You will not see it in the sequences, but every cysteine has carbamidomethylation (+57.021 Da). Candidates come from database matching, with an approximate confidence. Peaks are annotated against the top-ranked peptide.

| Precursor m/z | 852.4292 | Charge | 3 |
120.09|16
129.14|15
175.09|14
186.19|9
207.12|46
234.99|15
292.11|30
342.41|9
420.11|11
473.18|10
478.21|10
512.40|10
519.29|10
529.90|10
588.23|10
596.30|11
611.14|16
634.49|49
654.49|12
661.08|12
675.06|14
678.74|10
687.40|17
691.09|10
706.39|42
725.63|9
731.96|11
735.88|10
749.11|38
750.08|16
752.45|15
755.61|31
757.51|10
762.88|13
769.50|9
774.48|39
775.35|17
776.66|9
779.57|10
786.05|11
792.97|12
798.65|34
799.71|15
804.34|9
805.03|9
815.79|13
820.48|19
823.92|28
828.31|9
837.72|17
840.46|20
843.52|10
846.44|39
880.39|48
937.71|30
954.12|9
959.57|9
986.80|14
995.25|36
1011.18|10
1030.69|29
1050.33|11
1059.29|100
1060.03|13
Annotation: imm. F (120.09); y1 (175.09); a2 (207.12); b2 (234.99); b3 (292.11); b5-H2O (478.21); y8++ (512.40); y10++ (634.49); y18+++ (706.39); y12++ (749.11); y19+++ (755.61); y20+++ (774.48); y13++ (798.65); precursor-H2O+++ (846.44); y14++ (880.39); y15++ (937.71); y16++ (995.25); y17++ (1030.69); b10 or y18++ (1059.29)
Best match: SFGFGADDYVTKPFHREELIAR
Match probability: 0.99
Mods: none | Elemental formula: C117H171N31O34 | Calculated monoisotopic mass: 2554.2605 Da | Share of listed intensity explained: 54% | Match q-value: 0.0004

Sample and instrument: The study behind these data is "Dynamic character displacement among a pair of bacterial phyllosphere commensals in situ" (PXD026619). Species listed for the study: Rhizobium sp. Leaf68 and Sphingomonas sp. Leaf257. Two leaf commensal bacteria, Sphingomonas Leaf257 and Rhizobium Leaf68, were recovered from Arabidopsis phyllosphere after mono- or co-colonization and their proteomes compared. Growth on agar served as a reference to in planta conditions. The aim was to test whether co-occurrence shifts proteome allocation. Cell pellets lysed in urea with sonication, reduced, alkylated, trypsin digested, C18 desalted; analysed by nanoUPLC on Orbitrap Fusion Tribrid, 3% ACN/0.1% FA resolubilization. The protease used was trypsin. Note that the data were acquired on Orbitrap Fusion with HCD fragmentation. MS2 resolution: low (0.5 m/z tolerance).